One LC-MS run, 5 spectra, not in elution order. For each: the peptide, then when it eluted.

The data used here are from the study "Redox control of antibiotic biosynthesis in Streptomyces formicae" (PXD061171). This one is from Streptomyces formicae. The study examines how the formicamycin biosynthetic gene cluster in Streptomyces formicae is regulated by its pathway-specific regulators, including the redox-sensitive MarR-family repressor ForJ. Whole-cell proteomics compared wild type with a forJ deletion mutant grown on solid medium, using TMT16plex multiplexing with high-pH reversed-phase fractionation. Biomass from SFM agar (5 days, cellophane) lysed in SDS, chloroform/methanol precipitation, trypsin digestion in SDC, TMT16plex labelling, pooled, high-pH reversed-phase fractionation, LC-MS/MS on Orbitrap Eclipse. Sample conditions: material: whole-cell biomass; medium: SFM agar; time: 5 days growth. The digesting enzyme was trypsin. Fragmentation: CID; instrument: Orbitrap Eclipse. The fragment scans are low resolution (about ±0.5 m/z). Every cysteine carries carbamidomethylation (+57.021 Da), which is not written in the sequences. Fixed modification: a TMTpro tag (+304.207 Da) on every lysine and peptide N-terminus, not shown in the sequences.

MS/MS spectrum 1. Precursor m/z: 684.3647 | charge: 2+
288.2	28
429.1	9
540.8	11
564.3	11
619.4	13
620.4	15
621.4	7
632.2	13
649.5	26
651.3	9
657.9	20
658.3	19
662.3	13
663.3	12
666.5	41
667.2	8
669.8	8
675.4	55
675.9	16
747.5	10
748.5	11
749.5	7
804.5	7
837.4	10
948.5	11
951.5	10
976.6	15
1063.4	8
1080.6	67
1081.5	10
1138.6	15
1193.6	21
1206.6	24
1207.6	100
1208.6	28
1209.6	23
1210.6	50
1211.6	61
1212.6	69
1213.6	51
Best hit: SATSWNELR (99%)
Matched peaks: y2 = 288.2, b3 = 564.3, b4 = 651.3, precursor-H2O²⁺ = 675.4, y6 = 804.5, b5 = 837.4, b6 = 951.5, y8 = 976.6, b7-NH3 = 1063.4, b7 = 1080.6, b7 isotope = 1081.5, b8 = 1193.6
tR = 59.7 min

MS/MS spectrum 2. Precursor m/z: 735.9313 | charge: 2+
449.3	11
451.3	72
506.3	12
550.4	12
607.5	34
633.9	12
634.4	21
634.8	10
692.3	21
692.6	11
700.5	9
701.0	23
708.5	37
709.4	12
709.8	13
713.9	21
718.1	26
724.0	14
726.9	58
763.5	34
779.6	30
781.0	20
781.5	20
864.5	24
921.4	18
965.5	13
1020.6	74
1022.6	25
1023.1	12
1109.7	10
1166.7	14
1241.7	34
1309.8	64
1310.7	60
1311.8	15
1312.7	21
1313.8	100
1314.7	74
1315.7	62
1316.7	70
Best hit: GSGWATGVK (99%)
Matched peaks: b2 = 449.3, y1 = 451.3, b3 = 506.3, y2 = 550.4, y3 = 607.5, b4 = 692.3, y4 = 708.5, y4 isotope = 709.4, precursor-H2O²⁺ = 726.9, b5 = 763.5, y5 = 779.6, b6 = 864.5, b7 = 921.4, y6 = 965.5, b8 = 1020.6, y7 = 1022.6, y8 = 1109.7
tR = 60.9 min

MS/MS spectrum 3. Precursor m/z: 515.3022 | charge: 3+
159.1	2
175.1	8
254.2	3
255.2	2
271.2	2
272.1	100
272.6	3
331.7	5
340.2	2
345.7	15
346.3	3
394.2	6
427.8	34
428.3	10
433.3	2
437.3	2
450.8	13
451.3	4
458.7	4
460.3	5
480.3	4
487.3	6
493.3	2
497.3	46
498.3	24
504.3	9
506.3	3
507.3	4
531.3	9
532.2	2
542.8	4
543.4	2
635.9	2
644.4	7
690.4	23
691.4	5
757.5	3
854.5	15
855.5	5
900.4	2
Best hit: QAWPLLADAVR (99%)
Matched peaks: immonium W = 159.1, y1 = 175.1, b3²⁺ = 345.7, y8²⁺ = 427.8, b1 = 433.3, b5²⁺ = 450.8, y4 = 460.3, b2-NH3 = 487.3, b2 = 504.3, b6²⁺ = 507.3, y5 = 531.3, y5 isotope = 532.2, b7²⁺ = 542.8, b9²⁺ = 635.9, y6 = 644.4, b3 = 690.4, b3 isotope = 691.4, y7 = 757.5, y8 = 854.5, y8 isotope = 855.5, b5 = 900.4
tR = 89.4 min

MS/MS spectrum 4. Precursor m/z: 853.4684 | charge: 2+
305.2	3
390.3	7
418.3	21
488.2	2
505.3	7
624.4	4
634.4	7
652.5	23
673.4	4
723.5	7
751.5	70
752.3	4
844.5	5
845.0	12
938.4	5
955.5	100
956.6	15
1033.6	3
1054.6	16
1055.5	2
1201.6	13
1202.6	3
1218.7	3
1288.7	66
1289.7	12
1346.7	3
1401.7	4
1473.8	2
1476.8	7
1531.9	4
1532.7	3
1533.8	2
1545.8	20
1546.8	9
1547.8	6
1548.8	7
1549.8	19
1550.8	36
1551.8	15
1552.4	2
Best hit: ISFVPANGQQGQR (99%)
Matched peaks: a1 = 390.3, b1 = 418.3, y4 = 488.2, b2 = 505.3, a3 = 624.4, b3-H2O = 634.4, b3 = 652.5, y6 = 673.4, a4 = 723.5, b4 = 751.5, b4 isotope = 752.3, precursor-H2O²⁺ = 844.5, y9-NH3 = 938.4, y9 = 955.5, y9 isotope = 956.6, b7 = 1033.6, y10 = 1054.6, y10 isotope = 1055.5, y11 = 1201.6, y11 isotope = 1202.6, b9 = 1218.7, y12 = 1288.7, y12 isotope = 1289.7, b10 = 1346.7, b12 = 1531.9, b12 isotope = 1532.7
tR = 64.7 min

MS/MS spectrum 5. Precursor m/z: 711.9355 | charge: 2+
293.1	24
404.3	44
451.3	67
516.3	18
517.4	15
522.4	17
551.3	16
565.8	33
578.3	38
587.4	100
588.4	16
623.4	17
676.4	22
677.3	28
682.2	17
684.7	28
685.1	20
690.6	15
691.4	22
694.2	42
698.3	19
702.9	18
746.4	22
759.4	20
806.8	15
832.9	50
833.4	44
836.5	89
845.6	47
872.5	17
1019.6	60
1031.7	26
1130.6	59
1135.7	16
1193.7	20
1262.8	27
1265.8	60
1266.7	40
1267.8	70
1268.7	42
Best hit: VFIGDTVVLR (99%)
Matched peaks: b1 = 404.3, b2 = 551.3, y5 = 587.4, y5 isotope = 588.4, precursor-H2O²⁺ = 702.9, y7 = 759.4, b5 = 836.5, y8 = 872.5, y9 = 1019.6, b8 = 1135.7
tR = 85.4 min